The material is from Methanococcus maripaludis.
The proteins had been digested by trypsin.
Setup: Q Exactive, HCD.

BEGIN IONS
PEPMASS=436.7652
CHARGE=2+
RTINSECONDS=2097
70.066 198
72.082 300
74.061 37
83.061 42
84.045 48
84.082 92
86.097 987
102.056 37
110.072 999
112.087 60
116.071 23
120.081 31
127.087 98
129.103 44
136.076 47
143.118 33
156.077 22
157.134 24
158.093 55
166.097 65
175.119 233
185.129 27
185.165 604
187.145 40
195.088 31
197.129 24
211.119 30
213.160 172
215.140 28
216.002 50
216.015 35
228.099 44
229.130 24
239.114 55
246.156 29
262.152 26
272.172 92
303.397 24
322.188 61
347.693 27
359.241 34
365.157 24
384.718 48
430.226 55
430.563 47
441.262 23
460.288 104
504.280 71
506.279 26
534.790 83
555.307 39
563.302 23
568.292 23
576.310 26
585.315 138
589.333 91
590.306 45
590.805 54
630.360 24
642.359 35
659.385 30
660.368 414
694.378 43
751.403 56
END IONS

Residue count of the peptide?
8 residues.

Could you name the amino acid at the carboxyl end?
Arginine [R].

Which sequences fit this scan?
1) VIAETIAR [99%]

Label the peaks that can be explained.
86.097	Imm-L/I
185.165	a2
660.368	y6
72.082	Imm-V
175.119	y1
213.160	b2
460.288	y4
589.333	y5
112.087	Imm-R-NH3
158.093	y1-NH3
84.045	Imm-E-H2O
187.145	int TI-CO
102.056	Imm-E
74.061	Imm-T
642.359	y6-H2O
359.241	y3
246.156	y2
215.140	int TI
185.129	int IA
229.130	y2-NH3
157.134	int IA-CO
197.129	int TI-H2O

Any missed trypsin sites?
No site was missed.

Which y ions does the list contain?
y1, y2, y3, y4, y5 and y6.

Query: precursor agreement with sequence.
Expected m/z 436.7636; deviation +3.6 ppm.

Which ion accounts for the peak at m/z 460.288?
Peak m/z 460.288 -> y4: the last 4 residues (TIAR), charge 1+.